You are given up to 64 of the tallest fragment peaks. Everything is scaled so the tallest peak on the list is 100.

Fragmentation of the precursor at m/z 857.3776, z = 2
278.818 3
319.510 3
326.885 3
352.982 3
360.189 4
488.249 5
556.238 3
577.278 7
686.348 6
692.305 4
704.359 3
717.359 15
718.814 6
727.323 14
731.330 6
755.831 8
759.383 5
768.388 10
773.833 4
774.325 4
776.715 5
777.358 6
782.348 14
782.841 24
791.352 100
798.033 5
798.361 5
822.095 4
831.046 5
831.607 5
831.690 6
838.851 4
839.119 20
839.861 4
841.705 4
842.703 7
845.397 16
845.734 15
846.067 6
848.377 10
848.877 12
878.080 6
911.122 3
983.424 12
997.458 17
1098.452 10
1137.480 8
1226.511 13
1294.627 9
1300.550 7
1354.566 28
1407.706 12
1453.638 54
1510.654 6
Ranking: {"HYLYDQYDQQVGAN": 0.99}
Modified residues: none; Chemical formula: C76H104N20O26; Precursor mass error: -1.4 ppm; Explained intensity: 61%; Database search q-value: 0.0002; Taxon: Staphylococcus aureus; Termini: one end was not made by the enzyme; Order not fixed by the main ion series: H1-L3, Q6-Y7
Peak labels:
| m/z | ion |
|---|---|
| 360.19 | y(4) |
| 488.25 | y(5) |
| 577.28 | b(4) |
| 692.31 | b(5) |
| 718.81 | b(11)-NH3++ |
| 727.32 | b(11)++ |
| 731.33 | y(7) |
| 755.83 | b(12)++ |
| 782.35 | b(13)-H2O++ |
| 782.84 | b(13)-NH3++ |
| 791.35 | b(13)++ |
| 848.38 | prec-H2O++ |
| 848.88 | prec-H2O++ 13C |
| 983.42 | b(7) |
| 1098.45 | b(8) |
| 1137.48 | y(10) |
| 1226.51 | b(9) |
| 1300.55 | y(11) |
| 1354.57 | b(10) |
| 1453.64 | b(11) |
| 1510.65 | b(12) |

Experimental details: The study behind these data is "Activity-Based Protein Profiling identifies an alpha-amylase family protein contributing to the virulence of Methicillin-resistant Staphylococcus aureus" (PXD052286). The sample was sourced from Staphylococcus aureus. Recorded for this sample: strain: USA300 JE2; material: cells; medium: tryptic soy agar with 100 mM MgCl2; time: 24 h growth; extract: streptavidin enrichment of probe-labelled proteins. The sample was digested using trypsin. The instrument in this experiment was LTQ Orbitrap; ions were fragmented by CID.